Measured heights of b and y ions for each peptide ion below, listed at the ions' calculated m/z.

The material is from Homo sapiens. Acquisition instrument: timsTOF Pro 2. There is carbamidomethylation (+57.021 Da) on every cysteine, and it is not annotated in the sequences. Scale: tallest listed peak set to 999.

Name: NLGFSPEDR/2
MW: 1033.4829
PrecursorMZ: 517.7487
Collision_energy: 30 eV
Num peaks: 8
228.134 318 b2
285.156 395 b3
290.146 593 y2
516.241 406 y4
603.273 724 y5
750.342 845 y6
807.363 999 y7
860.378 582 b8

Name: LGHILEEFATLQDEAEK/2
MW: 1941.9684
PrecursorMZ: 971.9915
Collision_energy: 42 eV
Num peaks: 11
308.172 156 b3
421.256 421 b4
534.340 827 b5
591.262 999 y5
663.382 328 b6
719.321 546 y6
792.425 359 b7
832.405 406 y7
933.452 187 y8
1004.490 718 y9
1010.531 156 b9

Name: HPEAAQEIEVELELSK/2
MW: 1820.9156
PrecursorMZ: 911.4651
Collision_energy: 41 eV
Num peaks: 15
234.145 183 y2
235.119 788 b2
347.229 183 y3
364.162 689 b3
435.199 718 b4
476.271 366 y4
506.236 380 b5
589.356 380 y5
634.294 338 b6
718.398 999 y6
763.337 577 b7
817.467 450 y7
1005.464 324 b9
1059.593 295 y9
1387.731 549 y12

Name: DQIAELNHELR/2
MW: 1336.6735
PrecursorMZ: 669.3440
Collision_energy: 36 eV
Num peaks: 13
244.093 999 b2
288.203 470 y2
357.177 373 b3
417.246 566 y3
428.214 806 b4
554.305 385 y4
668.347 169 y5
670.341 554 b6
781.432 602 y6
910.474 541 y7
921.442 265 b8
981.511 505 y8
1094.595 493 y9